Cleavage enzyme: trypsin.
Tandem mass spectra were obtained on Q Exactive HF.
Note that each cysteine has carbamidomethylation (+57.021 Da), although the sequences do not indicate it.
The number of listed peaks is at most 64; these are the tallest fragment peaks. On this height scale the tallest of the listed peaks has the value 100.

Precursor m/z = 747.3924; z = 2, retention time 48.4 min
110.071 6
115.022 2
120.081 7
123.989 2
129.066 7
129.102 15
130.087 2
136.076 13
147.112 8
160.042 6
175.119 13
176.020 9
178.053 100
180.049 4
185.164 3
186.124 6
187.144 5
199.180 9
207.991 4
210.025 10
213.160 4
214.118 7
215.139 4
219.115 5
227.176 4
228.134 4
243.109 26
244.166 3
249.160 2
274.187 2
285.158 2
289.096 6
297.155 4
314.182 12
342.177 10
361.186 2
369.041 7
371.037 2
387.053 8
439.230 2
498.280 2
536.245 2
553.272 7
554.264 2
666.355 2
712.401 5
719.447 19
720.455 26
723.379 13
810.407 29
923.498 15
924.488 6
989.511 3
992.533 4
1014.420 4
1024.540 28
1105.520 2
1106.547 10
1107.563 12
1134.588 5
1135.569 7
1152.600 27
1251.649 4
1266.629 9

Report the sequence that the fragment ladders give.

At charge 2+, a precursor m/z of 747.3924 gives a neutral mass of 1492.770 Da.

From a start of water plus a proton (19.018), the y ions read from the C-terminal end:
y1 175.119: +156.101 = R
y3 439.230: +264.111 = a gap that may be T + Y (this step gives no order)
y4 553.272: +114.042 = N
y5 666.355: +113.083 = L/I
y6 723.379: +57.024 = G
y7 810.407: +87.028 = S
y8 923.498: +113.091 = L/I
y9 1024.540: +101.042 = T
y10 1152.600: +128.060 = Q
Remainder from the last y ion to MH+: 341.18 = a gap that this step does not resolve

b ladder from the N-terminus, baseline proton = 1.007:
b? 129.066: +128.059 = a gap that may be Q, or A + G (this step gives no order)
b? 243.109: +114.043 = N
b? 342.177: +99.068 = V

The steps fix [gap 128.059]NVQTLSGLN[gap 264.111]R, where a mass stands for residues that they leave open. Leu and Ile weigh the same, so both are written L.

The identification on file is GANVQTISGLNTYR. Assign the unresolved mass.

128.059 = GA (calculated 128.059)
264.111 = TY (calculated 264.111)
The whole peptide comes to 1492.763 Da, against 1492.770 measured.

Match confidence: 99%
Peak labels:
129.066	b2
136.076	Imm-Y
175.119	y1
243.109	b3
285.158	int(ANV)
314.182	a4
342.177	b4
439.230	y3
536.245	y4-NH3
553.272	y4
554.264	b6-NH3
666.355	y5
723.379	y6
810.407	y7
923.498	y8
924.488	b10-NH3
1024.540	y9
1134.588	y10-H2O
1135.569	y10-NH3
1152.600	y10